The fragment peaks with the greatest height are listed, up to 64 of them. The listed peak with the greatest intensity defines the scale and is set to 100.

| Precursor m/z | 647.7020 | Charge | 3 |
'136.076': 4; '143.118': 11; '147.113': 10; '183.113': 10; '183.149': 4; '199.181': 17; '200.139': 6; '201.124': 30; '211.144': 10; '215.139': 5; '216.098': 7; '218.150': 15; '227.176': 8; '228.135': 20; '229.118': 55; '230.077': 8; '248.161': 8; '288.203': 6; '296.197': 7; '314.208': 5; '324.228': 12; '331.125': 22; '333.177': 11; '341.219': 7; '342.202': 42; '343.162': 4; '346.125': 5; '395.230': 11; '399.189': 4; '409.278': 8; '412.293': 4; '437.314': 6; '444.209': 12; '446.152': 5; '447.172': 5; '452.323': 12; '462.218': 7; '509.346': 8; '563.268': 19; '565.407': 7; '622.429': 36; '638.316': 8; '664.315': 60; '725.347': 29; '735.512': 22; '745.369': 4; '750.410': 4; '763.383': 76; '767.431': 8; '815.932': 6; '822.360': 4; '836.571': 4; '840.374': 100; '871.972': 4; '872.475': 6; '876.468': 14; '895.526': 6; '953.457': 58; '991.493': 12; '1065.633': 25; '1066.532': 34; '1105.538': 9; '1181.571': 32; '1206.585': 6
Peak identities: y1 +K at 147.113, y2 +A at 218.150, y3 +D at 333.177, y4 +E at 462.218, y5 +T at 563.268, y6 +T at 664.315, y7 +V at 763.383, y8 +I at 876.468, y9 +D at 991.493, y10 +N at 1105.538, y11 +T at 1206.585, b5 at 509.346, b6 +I at 622.429, b7 +I at 735.512, b10 +TND at 1065.633, y2-H2O at 200.139, y2-NH3 at 201.124, y4-H2O at 444.209, y7-H2O at 745.369, a2 at 143.118, IVT-H2O internal at 296.197, IVT internal at 314.208, PLI internal at 324.228, TND internal at 331.125, NDI internal at 343.162, TED internal at 346.125, PLII internal at 437.314, TTED internal at 447.172, IKPL internal at 452.323
ID: GIKPLIITNDIVTTEDAK - near certain, 99%
Modifications: none
Elemental formula: C86H149N21O29
Calculated monoisotopic mass: 1940.0830 Da
Precursor error: +0.6 ppm
Explained intensity: 46%
Cleavages seen: 13 of 17
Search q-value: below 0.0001
Protein's organism: Photorhabdus laumondii
Neutral mass: 1940.084 Da
Order not fixed by the main ion series: G1-L5

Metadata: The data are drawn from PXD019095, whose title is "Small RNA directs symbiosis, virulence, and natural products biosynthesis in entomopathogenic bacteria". The sample derives from Photorhabdus laumondii. The study examines how the Hfq-dependent small RNA ArcZ controls specialized metabolite production in entomopathogenic bacteria by base-pairing with the mRNA of the repressor HexA. Label-free proteomics of bacterial cell pellets was used alongside transcriptomics to describe the regulon. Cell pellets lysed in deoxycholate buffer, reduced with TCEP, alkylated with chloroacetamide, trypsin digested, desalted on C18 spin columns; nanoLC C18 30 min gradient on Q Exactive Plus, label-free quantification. Digestion: trypsin.